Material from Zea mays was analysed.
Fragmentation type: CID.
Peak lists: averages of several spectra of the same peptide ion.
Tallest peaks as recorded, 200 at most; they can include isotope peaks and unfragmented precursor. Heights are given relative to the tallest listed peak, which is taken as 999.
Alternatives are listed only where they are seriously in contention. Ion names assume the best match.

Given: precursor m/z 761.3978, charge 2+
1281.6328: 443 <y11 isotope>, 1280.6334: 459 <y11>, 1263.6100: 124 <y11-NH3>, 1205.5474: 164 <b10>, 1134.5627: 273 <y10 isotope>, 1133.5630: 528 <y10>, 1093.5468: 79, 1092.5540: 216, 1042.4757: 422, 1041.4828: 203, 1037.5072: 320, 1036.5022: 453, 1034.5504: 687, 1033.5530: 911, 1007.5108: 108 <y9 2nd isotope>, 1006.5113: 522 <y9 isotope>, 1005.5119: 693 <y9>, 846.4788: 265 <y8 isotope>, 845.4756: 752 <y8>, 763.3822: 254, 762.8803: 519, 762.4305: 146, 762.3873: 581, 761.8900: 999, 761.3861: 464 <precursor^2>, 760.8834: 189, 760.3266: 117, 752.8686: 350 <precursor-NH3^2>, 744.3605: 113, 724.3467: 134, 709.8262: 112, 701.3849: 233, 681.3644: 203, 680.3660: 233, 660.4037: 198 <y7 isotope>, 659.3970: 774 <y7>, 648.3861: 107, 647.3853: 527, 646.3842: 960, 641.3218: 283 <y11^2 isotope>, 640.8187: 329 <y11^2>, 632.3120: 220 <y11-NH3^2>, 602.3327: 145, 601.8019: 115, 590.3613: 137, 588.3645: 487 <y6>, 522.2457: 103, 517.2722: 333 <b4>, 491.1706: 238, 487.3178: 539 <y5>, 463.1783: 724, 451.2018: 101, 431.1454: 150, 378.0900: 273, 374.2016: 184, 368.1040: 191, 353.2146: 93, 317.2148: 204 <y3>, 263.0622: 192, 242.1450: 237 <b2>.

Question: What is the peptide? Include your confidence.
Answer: LQFQC(cam)WATGLAVK - very high, 99%

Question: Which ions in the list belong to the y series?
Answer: y3, y5, y6, y7, y8, y9, y10 and y11.

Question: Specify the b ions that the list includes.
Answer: b2, b4 and b10.

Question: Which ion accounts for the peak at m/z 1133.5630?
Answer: m/z 1133.5630 corresponds to y10, i.e. the last 10 residues (QCWATGLAVK), charge 1+.